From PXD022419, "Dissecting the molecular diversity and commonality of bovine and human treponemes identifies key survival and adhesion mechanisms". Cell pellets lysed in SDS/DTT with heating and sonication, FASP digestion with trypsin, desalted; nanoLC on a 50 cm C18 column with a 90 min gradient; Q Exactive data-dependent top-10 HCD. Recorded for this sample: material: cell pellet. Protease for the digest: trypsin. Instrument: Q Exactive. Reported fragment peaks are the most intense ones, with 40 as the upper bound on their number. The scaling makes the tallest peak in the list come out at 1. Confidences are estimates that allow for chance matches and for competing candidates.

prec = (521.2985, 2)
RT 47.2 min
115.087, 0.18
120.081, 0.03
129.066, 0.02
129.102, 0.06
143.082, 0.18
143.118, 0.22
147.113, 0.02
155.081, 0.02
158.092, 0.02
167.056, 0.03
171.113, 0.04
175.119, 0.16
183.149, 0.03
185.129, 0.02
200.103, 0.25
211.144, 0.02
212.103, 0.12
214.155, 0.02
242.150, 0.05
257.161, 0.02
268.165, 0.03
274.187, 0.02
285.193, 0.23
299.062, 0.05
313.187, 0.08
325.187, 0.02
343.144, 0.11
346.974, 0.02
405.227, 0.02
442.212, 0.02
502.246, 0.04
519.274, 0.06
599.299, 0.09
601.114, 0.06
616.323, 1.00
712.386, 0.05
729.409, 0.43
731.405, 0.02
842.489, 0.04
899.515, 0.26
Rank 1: AAGILPNMVR
ID confidence: near certain
Also possible: none
Theoretical neutral mass: 1040.5801 Da
Precursor mass error: +2.3 ppm
Share of listed intensity explained: 91%
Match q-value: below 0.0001
Protein: Cys/Met metabolism PLP-dependent enzyme (Modular protein) (FUT82_05550, A0A0B7GZS7)
Marked peaks:
- a2, 115.087
- AG internal, 129.066
- b2, 143.082
- GI-CO internal, 143.118
- y1-NH3, 158.092
- GI internal, 171.113
- y1, 175.119
- LP-CO internal, 183.149
- b3, 200.103
- LP internal, 211.144
- PN internal, 212.103
- AGI internal, 242.150
- y2-NH3, 257.161
- y2, 274.187
- a4, 285.193
- b4, 313.187
- LPN internal, 325.187
- PNM internal, 343.144
- y3, 405.227
- PNMV internal, 442.212
- y4-NH3, 502.246
- y4, 519.274
- y5-NH3, 599.299
- y5, 616.323
- y6-NH3, 712.386
- y6, 729.409
- y7, 842.489
- y8, 899.515